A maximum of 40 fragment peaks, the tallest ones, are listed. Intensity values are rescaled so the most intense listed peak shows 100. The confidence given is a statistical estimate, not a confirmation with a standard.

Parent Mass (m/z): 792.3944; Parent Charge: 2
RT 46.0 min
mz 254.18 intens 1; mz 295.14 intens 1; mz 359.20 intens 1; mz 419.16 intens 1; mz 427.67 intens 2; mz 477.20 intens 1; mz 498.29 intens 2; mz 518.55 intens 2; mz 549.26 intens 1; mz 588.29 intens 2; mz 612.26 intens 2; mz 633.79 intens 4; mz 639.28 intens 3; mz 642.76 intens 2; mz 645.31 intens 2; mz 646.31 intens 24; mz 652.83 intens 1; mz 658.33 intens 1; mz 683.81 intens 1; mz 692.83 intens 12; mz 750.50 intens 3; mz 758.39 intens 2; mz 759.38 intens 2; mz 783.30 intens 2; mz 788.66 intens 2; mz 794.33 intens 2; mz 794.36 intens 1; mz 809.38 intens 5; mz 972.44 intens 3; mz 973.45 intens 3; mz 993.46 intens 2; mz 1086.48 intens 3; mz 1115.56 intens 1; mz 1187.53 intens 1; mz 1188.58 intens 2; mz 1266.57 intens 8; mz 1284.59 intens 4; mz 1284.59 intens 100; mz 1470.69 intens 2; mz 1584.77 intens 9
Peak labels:
549.26  y(6)
646.31  y(7) +P
809.38  y(8) +Y
972.44  y(9) +Y
1086.48  y(10) +N
1187.53  y(11) +T
1284.59  y(12) +P
1470.69  y(14) +SV
498.29  b(5)
1266.57  y(12)-H2O
633.79  y(12)-H2O++
683.81  y(13)-NH3++
1188.58  b(11)-H2O
639.28  internal PTNYY
Rank 1: ISVPTNYYPNGSGSK (fairly high)
Modifications: none
Calculated monoisotopic mass: 1582.7627 Da
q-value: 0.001
Organism: Flavobacterium johnsoniae
Observed mass: 1582.774 Da
Peptide ends: one end was not made by the enzyme
Residues whose order the peaks leave open: S2-V3, N10-K15

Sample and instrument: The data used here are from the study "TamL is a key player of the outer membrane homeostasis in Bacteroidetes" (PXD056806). The analysed material came from Flavobacterium johnsoniae. Digested with trypsin. Source instrument: timsTOF Pro.